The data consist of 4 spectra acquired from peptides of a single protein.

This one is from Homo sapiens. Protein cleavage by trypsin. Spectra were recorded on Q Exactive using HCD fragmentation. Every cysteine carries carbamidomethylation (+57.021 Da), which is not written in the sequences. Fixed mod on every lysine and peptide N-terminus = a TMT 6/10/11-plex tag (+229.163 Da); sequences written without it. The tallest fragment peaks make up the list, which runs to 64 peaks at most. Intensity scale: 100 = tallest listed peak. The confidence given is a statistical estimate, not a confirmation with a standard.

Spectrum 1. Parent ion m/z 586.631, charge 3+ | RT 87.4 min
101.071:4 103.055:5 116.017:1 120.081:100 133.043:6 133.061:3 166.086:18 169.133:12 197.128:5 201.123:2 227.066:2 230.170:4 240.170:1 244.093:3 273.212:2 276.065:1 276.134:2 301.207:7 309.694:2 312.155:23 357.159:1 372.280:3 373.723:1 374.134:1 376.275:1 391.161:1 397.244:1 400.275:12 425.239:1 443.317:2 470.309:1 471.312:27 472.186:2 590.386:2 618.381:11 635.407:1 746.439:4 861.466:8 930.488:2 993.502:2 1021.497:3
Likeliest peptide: AVAFQDCPVDLFF 99%
Peak labels: {"y1": 166.09, "b1": 301.21, "b2": 400.28, "b3": 471.31, "b4": 618.38, "b5": 746.44, "b6": 861.47, "b7": 1021.50, "a1": 273.21, "a2": 372.28, "a3": 443.32, "a4": 590.39, "a7": 993.50, "internal PV-CO": 169.13, "internal PV": 197.13, "internal QD": 244.09, "internal DC": 276.07, "internal FQ": 276.13, "internal PVD": 312.16, "internal CPV": 357.16, "internal FQD": 391.16, "internal PVDL": 425.24, "internal DCPV": 472.19, "immonium Q": 101.07, "immonium F": 120.08, "immonium C(cam)": 133.04, "tag ion": 230.17}

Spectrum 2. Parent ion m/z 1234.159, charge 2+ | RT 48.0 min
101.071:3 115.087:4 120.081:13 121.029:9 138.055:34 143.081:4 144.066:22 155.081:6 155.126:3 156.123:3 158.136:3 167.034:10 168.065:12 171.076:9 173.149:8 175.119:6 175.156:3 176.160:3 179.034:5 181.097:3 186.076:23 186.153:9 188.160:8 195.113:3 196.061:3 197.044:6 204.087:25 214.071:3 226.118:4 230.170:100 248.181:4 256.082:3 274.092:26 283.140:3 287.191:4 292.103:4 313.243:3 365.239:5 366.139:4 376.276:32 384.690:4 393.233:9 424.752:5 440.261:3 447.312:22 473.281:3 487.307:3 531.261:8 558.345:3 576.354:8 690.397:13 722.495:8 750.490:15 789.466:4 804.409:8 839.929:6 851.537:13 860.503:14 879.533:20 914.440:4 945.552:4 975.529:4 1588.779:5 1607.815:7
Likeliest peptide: YKEPCGGLEDAVNEAK 99%
Peak labels: {"y1": 376.28, "y2": 447.31, "y3": 576.35, "y4": 690.40, "y5": 789.47, "y6": 860.50, "y7": 975.53, "y13": 1588.78, "b1": 393.23, "b2": 750.49, "b3": 879.53, "b10": 1607.82, "b10++": 804.41, "b11++": 839.93, "y3-H2O": 558.35, "a1": 365.24, "a2": 722.50, "a3": 851.54, "tag ion": 230.17}

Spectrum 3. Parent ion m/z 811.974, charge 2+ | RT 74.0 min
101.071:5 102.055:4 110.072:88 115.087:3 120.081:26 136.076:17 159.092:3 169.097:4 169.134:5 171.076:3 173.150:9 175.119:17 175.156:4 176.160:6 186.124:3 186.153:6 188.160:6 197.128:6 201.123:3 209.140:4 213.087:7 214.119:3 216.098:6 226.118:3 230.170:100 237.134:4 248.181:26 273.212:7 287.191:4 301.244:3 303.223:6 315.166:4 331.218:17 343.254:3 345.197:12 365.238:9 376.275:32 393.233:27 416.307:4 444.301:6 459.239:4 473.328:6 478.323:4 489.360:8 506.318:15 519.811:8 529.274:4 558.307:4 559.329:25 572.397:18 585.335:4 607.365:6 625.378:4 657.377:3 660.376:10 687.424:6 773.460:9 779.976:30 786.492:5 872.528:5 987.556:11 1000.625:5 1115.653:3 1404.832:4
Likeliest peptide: TIDTIVDM(+15.99)IK 99%
Peak labels: {"y1": 376.28, "y2": 489.36, "b1": 331.22, "b2": 444.30, "b3": 559.33, "b4": 660.38, "b5": 773.46, "b6": 872.53, "b7": 987.56, "y3-CH4SO": 572.40, "y4-CH4SO": 687.42, "y5-CH4SO": 786.49, "y7-CH4SO": 1000.63, "y8-CH4SO": 1115.65, "a1": 303.22, "a2": 416.31, "p-CH4SO++": 779.98, "tag ion": 230.17}

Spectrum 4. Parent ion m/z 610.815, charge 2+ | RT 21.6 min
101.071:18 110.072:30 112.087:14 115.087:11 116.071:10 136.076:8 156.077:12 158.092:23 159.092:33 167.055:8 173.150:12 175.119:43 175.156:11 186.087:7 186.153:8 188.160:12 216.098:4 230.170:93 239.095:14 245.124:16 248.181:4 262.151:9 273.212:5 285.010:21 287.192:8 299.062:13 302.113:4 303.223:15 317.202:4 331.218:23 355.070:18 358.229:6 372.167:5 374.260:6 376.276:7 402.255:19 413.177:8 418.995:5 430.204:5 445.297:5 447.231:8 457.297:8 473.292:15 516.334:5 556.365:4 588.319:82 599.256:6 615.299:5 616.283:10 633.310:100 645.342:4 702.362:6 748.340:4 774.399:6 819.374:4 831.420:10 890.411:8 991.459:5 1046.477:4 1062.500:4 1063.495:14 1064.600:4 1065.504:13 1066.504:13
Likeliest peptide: TAADWGQSR 99%
Peak labels: {"y1": 175.12, "y2": 262.15, "y4": 447.23, "y5": 633.31, "y6": 748.34, "y7": 819.37, "y8": 890.41, "b1": 331.22, "b2": 402.26, "b3": 473.29, "b4": 588.32, "b5": 774.40, "b6": 831.42, "y1-NH3": 158.09, "y2-NH3": 245.12, "y4-NH3": 430.20, "y5-H2O": 615.30, "y5-NH3": 616.28, "a1": 303.22, "a2": 374.26, "a3": 445.30, "internal GQ": 186.09, "internal QS": 216.10, "internal DW": 302.11, "internal WGQ": 372.17, "immonium Q": 101.07, "immonium R-NH3": 112.09, "immonium W": 159.09, "tag ion": 230.17}

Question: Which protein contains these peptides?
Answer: Collagen alpha-1(VI) chain (COL6A1, P12109).

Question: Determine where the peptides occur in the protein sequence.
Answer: AVAFQDCPVDLFF (28-40), YKEPCGGLEDAVNEAK (165-180), TAADWGQSR (214-222), TIDTIVDMIK (231-240).

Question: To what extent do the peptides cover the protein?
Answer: The peptides cover 48 of the 1028 residues, i.e. 5%.